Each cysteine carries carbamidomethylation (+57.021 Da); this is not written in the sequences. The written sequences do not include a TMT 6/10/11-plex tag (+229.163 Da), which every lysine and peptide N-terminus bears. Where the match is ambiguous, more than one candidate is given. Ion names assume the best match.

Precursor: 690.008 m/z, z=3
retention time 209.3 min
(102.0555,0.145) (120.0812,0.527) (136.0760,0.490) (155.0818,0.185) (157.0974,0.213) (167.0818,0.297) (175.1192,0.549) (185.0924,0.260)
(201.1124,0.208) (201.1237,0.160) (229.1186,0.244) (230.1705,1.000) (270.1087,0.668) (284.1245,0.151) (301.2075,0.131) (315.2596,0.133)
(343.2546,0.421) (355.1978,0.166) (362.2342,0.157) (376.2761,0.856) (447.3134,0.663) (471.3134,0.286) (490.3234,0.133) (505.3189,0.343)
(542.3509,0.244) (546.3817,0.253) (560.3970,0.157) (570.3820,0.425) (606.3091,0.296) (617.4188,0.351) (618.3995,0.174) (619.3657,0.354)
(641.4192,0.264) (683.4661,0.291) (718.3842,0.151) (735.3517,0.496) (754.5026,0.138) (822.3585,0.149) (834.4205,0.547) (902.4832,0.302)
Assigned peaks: y(1) at 175.1192, y(7) at 822.3585, b(3) at 606.3091, b(4) at 735.3517, b(5) at 834.4205, Imm-E at 102.0555, Imm-F at 120.0812, cleaved tag at 230.1705
Putative peptide: NFDEVVEALTSNTEDR
How sure: highly likely, 90%
PTMs: only the fixed ones
Calculated monoisotopic mass: 2066.9959 Da
Bond coverage: 5 of 15
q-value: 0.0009
Neutral mass: 2067.002 Da
Residues whose order the peaks leave open: N1-D3, V6-L9, T10-D15

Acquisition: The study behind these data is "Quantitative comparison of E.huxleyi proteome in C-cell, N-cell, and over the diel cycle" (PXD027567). Sample species: Emiliania huxleyi. Enzyme: trypsin. The fragmentation method was HCD, and the measurements were made on Q Exactive HF.